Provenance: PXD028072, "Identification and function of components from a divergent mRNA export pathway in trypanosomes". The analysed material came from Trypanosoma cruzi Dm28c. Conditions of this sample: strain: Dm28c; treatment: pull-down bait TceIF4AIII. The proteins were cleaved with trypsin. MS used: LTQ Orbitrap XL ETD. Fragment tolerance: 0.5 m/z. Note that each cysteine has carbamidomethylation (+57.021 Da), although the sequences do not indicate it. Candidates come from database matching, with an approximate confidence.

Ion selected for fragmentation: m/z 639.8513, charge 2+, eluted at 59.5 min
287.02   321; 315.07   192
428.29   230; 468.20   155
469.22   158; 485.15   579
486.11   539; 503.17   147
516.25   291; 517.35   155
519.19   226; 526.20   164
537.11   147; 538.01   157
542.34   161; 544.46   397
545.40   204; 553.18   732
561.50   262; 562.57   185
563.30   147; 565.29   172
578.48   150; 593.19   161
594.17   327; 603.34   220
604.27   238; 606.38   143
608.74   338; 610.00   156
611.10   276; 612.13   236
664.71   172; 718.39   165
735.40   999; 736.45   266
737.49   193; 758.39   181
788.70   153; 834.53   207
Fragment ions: 735.40 is y(6), 553.18 is b(9)(2+), 544.46 is b(4), 736.45 is y(6) 13C, 428.29 is b(3)-NH3, 834.53 is y(7), 315.07 is b(2)-NH3, 718.39 is y(6)-NH3, 788.70 is b(6)
Interpretation: [Formyl]-RFIVPFTQSR
Chance of being right: 0.30
Also possible: none of these 0.70
Measured neutral mass: 1277.688 Da